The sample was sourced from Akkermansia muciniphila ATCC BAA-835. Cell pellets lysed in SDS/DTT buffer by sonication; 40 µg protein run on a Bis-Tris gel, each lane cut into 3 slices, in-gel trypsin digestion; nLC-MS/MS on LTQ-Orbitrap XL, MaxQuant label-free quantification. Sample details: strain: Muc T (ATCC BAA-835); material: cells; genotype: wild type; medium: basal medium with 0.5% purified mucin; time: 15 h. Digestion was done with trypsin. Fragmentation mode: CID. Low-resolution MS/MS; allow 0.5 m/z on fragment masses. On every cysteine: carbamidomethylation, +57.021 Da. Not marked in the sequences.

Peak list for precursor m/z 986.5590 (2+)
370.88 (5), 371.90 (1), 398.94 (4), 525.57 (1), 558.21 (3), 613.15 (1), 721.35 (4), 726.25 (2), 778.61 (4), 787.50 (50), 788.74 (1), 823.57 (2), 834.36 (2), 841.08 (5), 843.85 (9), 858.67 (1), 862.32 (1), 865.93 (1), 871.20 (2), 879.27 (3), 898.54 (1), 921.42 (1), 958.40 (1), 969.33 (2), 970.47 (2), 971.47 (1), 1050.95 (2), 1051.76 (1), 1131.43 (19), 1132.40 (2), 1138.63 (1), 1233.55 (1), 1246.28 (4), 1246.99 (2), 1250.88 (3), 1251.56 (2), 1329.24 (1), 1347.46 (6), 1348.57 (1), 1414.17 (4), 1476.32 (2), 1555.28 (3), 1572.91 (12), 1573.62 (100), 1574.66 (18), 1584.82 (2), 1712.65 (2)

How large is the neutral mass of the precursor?
First m/z − 1.00728, then × 2: 1971.103 Da.

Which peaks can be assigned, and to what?
ion	m/z
y(5)	558.21
y(6) +Y	721.35
y(10)	1131.43
y(11) +D	1246.28
y(12) +T	1347.46
y(14) +PE	1573.62
y(14)++	787.50
y(15)++ +I	843.85
y(16)++ +A	879.27
b(4)	398.94
b(8)	841.08
b(16)	1712.65
y(10) isotope	1132.40
y(12) isotope	1348.57
y(14) isotope	1574.66

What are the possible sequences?
1. LTAIPETDPLSLYGLQLK | 0.99

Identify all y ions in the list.
y5, y6, y10, y11, y12, y14, y15 and y16.

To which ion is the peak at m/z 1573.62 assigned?
At m/z 1573.62 the ion is y(14), which denotes the last 14 residues (PETDPLSLYGLQLK), charge 1+.

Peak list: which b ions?
b4, b8 and b16.

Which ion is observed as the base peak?
The peak at m/z 1573.62 comes from y(14), that is, the last 14 residues (PETDPLSLYGLQLK), charge 1+.